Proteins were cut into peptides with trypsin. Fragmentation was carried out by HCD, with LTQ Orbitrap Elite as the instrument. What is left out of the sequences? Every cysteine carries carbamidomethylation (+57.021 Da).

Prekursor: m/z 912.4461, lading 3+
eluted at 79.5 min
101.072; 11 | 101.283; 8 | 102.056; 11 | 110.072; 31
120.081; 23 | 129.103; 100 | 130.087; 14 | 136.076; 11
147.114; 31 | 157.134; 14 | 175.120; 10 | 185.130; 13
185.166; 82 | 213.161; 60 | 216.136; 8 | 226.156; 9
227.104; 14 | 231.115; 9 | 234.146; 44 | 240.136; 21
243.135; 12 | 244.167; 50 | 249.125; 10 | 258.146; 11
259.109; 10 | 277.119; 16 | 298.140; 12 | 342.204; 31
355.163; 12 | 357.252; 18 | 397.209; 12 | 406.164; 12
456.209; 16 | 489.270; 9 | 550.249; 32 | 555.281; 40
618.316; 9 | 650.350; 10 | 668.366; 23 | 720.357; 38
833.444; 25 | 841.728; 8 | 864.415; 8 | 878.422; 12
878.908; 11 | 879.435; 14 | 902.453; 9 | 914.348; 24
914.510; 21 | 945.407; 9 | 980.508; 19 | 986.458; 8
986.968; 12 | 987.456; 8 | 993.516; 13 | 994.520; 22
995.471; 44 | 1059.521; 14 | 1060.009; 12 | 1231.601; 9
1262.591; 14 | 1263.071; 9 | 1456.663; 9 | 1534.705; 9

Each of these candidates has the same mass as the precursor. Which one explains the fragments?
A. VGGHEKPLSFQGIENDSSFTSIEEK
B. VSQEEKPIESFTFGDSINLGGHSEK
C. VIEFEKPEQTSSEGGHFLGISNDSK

Candidate C, VIEFEKPEQTSSEGGHFLGISNDSK.

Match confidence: 99%
Identified fragments:
- 101.072: Q immonium
- 102.056: E immonium
- 110.072: H immonium
- 120.081: F immonium
- 129.103: y1-H2O
- 130.087: y1-NH3
- 147.114: y1
- 185.166: a2
- 213.161: b2
- 216.136: y2-H2O
- 226.156: int. KP
- 227.104: int. PE
- 234.146: y2
- 240.136: int. EK-H2O
- 243.135: int. IE
- 249.125: int. EF-CO
- 258.146: int. EK
- 259.109: int. EF-H2O
- 277.119: int. EF
- 342.204: b3
- 355.163: int. PEQ
- 406.164: int. EFE
- 456.209: int. PEQT
- 489.270: b4
- 550.249: y5
- 618.316: b5
- 720.357: y7
- 833.444: y8
- 841.728: y23 3+
- 878.422: b16 2+
- 980.508: y9
- 986.458: y19-H2O 2+
- 986.968: y19-NH3 2+
- 995.471: y19 2+
- 1059.521: y20 2+
- 1231.601: y12
- 1534.705: y15